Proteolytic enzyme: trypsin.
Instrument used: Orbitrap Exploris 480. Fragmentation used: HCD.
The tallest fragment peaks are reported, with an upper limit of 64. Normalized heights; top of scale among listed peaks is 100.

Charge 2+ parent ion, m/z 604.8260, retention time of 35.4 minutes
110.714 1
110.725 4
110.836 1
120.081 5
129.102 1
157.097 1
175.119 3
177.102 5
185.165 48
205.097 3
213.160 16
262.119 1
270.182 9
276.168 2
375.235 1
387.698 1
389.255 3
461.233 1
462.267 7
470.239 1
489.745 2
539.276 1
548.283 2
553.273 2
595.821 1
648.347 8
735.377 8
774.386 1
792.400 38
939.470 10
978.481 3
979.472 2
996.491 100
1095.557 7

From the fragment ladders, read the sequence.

Precursor m/z = 604.8260, charge = 2+, neutral mass = 1207.637 Da.

y ladder as read from the C-terminus, with water plus a proton (19.018) as the base:
y1 175.119: +156.101 = R
y2 276.168: +101.049 = T
y3 375.235: +99.067 = V
y4 462.267: +87.032 = S
y5 648.347: +186.080 = W
y6 735.377: +87.030 = S
y7 792.400: +57.023 = G
y8 939.470: +147.070 = F
y9 996.491: +57.021 = G
y10 1095.557: +99.066 = V
From the end of the y ladder to the whole peptide (MH+): 113.09 = L/I

b ions read from the N-terminal end; the starting point is a proton (1.007):
b2 213.160: +212.153 = a gap that could be L/I + V
b3 270.182: +57.022 = G

The peptide that matches is LVGFGSWSVTR, with a calculated mass of 1207.635 Da. Telling L from I takes more than these masses.

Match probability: 0.99
Fragment annotation: 120.081 imm(F), 129.102 int VG-CO, 157.097 int VG, 175.119 y1, 177.102 int GF-CO, 185.165 a2, 205.097 int GF, 213.160 b2, 262.119 int GFG, 270.182 b3, 276.168 y2, 375.235 y3, 387.698 y7-H2O++, 461.233 y8-H2O++, 462.267 y4, 470.239 y8++, 489.745 y9-H2O++, 539.276 y10-H2O++, 548.283 y10++, 595.821 prec-H2O++, 648.347 y5, 735.377 y6, 774.386 y7-H2O, 792.400 y7, 939.470 y8, 978.481 y9-H2O, 979.472 y9-NH3, 996.491 y9, 1095.557 y10